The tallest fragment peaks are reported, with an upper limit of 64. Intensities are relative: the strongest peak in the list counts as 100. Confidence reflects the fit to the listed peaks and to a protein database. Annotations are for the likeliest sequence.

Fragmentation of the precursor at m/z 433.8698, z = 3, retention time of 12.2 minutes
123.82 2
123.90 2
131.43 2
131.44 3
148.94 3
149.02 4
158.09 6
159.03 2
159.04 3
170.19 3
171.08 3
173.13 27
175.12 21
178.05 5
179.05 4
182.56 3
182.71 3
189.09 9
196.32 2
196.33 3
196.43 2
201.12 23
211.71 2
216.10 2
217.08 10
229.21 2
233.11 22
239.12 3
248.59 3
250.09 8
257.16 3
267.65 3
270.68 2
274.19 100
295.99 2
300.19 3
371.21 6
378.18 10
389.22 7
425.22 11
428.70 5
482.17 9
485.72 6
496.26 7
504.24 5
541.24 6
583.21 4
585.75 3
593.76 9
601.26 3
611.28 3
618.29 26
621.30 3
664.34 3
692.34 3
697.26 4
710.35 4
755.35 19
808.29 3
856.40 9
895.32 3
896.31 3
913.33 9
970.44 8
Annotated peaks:
158.09 y1-NH3
173.13 a2
175.12 y1
189.09 internal-SE-CO
201.12 b2
216.10 internal-NT
217.08 internal-SE
239.12 internal-TH
257.16 y2-NH3
274.19 y2
371.21 y3-H2O
378.18 y6^2+
389.22 y3
428.70 y7^2+
482.17 internal-HNDD
485.72 y8^2+
504.24 y4
541.24 y9-H2O^2+
593.76 y10^2+
601.26 y5-NH3
618.29 y5
755.35 y6
856.40 y7
970.44 y8
Call: LSENTHNDDVR
Assignment confidence: 0.99
Formula: C51H82N18O22
Theoretical neutral mass: 1298.5851 Da
Explained intensity: 67%
Protein: Putative membrane protein (KsCSTR_02660, Q1PY56)
Measured neutral mass: 1298.588 Da
Residues whose order the peaks leave open: none

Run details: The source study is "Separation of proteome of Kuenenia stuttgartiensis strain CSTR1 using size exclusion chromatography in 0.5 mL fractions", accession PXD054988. Organism(s): Candidatus Kuenenia stuttgartensis. The sample: run type: fraction series; strain: CSTR1; material: cell extract; extract: size exclusion fraction F4 (0.5 mL); fraction: F4. Protease used: trypsin. Instrument: Orbitrap Fusion; fragmentation: HCD.